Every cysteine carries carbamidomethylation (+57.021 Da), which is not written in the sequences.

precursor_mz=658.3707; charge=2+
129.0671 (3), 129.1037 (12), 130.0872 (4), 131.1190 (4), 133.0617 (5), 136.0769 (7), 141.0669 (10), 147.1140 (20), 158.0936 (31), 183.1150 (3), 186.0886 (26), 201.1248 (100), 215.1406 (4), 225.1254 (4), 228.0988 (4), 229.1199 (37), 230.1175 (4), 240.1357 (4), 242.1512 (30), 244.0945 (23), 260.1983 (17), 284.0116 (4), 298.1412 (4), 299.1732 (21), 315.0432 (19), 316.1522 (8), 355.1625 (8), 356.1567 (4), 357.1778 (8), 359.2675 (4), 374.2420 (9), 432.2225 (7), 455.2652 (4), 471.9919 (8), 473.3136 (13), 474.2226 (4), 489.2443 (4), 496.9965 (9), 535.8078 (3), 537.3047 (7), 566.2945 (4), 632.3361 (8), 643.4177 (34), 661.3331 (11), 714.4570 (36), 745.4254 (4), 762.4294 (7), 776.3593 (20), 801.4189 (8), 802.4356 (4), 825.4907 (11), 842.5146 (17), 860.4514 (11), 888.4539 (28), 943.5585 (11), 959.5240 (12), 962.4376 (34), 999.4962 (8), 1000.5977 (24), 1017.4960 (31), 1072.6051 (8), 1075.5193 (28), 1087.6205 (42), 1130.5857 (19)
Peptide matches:
1. DLSGTQAGLNVIK - 0.99
Theoretical neutral mass: 1314.7143 Da
Error: +9.5 ppm
Matched intensity: 45%
Source protein: Cilia- and flagella-associated protein 298 (CFAP298, P57076)
Location: 173-185
Order not fixed by the main ion series: D1-L2, G8-L9
Matched peaks:
129.0671 3 int AG
129.1037 12 y1-H2O
130.0872 4 y1-NH3
131.1190 4 ?
133.0617 5 ?
136.0769 7 ?
141.0669 10 ?
147.1140 20 y1
158.0936 31 ?
183.1150 3 ?
186.0886 26 ?
201.1248 100 a2
215.1406 4 ?
225.1254 4 ?
228.0988 4 ?
229.1199 37 b2
230.1175 4 ?
240.1357 4 ?
242.1512 30 int AGL
244.0945 23 ?
260.1983 17 y2
284.0116 4 ?
298.1412 4 b3-H2O
299.1732 21 ?
315.0432 19 ?
316.1522 8 b3
355.1625 8 b4-H2O
356.1567 4 ?
357.1778 8 ?
359.2675 4 y3
374.2420 9 ?
432.2225 7 ?
455.2652 4 ?
471.9919 8 ?
473.3136 13 y4
474.2226 4 b5
489.2443 4 ?
496.9965 9 ?
535.8078 3 ?
537.3047 7 ?
566.2945 4 ?
632.3361 8 ?
643.4177 34 y6
661.3331 11 ?
714.4570 36 y7
745.4254 4 ?
762.4294 7 ?
776.3593 20 ?
801.4189 8 ?
802.4356 4 ?
825.4907 11 y8-NH3
842.5146 17 y8
860.4514 11 ?
888.4539 28 ?
943.5585 11 y9
959.5240 12 ?
962.4376 34 ?
999.4962 8 ?
1000.5977 24 ?
1017.4960 31 ?
1072.6051 8 ?
1075.5193 28 ?
1087.6205 42 y11
1130.5857 19 ?

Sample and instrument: Organism(s): Homo sapiens. Ions fragmented via HCD.